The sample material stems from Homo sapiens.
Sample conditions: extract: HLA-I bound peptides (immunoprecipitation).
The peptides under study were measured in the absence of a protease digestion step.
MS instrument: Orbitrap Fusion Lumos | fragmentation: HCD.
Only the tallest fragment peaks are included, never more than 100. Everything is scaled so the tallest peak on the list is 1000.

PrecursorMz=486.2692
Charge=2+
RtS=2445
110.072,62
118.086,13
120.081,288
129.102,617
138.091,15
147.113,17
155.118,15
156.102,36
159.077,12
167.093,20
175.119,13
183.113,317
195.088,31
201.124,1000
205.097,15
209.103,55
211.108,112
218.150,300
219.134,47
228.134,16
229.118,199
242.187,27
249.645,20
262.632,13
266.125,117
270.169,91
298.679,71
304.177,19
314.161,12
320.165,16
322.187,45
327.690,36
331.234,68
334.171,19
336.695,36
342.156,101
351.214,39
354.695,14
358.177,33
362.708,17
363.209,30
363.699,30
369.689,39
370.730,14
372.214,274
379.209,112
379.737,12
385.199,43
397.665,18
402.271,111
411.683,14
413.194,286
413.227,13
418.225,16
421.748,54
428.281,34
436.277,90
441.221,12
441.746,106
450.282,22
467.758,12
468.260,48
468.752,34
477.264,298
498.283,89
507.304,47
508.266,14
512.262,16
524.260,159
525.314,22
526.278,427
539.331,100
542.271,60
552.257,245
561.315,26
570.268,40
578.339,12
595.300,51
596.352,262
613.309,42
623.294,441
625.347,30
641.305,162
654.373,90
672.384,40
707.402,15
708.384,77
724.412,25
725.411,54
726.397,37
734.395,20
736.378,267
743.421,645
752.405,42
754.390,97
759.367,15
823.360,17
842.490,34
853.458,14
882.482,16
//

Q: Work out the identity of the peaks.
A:
* 110.072 = immonium H
* 120.081 = immonium F
* 167.093 = int GH-CO
* 195.088 = int GH
* 201.124 = a2
* 205.097 = int FG
* 209.103 = int HA
* 211.108 = b2-H2O
* 218.150 = y2
* 229.118 = b2
* 242.187 = int IK
* 266.125 = int GHA
* 270.169 = y5^2
* 298.679 = y6^2
* 322.187 = int HAI
* 331.234 = y3
* 342.156 = int FGH
* 358.177 = b3-H2O
* 363.699 = y7-NH3^2
* 372.214 = y7^2
* 379.209 = int GHAI
* 402.271 = y4
* 413.194 = int FGHA
* 421.748 = y8^2
* 441.746 = b8^2
* 450.282 = int HAIK
* 477.264 = prec-H2O^2
* 539.331 = y5
* 542.271 = a5
* 552.257 = b5-H2O
* 570.268 = b5
* 596.352 = y6
* 613.309 = a6
* 623.294 = b6-H2O
* 641.305 = b6
* 726.397 = y7-NH3
* 736.378 = b7-H2O
* 743.421 = y7
* 754.390 = b7
* 842.490 = y8
* 882.482 = b8

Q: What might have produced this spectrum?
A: EVFGHAIKA
Confidence in the match: 0.99
Next best: none

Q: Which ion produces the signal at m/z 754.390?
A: The ion observed at m/z 754.390 is b7. It represents the first 7 residues (EVFGHAI), charge 1+.

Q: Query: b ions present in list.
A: b2, b5, b6, b7 and b8.

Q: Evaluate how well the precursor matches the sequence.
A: The theoretical value, m/z 486.2691, yields a relative error of +0.2 ppm.